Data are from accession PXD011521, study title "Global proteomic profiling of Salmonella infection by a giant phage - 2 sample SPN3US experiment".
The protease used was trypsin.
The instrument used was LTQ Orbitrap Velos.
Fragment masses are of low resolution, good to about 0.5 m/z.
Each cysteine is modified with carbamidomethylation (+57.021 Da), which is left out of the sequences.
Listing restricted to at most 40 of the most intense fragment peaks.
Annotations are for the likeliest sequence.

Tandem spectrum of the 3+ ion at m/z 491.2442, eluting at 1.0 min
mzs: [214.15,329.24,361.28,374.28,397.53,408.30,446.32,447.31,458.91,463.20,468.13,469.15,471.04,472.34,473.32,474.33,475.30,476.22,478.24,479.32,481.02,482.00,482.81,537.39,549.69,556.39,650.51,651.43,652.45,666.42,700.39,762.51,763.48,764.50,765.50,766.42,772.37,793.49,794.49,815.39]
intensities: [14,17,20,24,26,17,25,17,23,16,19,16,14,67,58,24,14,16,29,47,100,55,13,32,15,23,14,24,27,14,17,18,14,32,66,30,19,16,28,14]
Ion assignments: 537.39 -> y4; 374.28 -> y3; 458.91 -> y7++; 556.39 -> b5; 772.37 -> b7; 700.39 -> y5; 329.24 -> b6++; 408.30 -> y6++; 549.69 -> b9++; 815.39 -> y6
Call: VLDEVTDYYLNK - fairly confident
Formula: C67H102N14O23
Theoretical neutral mass: 1470.7242 Da
Precursor mass error: -9.1 ppm
Bonds covered: 5 of 11
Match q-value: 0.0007
Neutral mass: 1470.711 Da
Order not shown by the fragments: V1-V5, L10-K12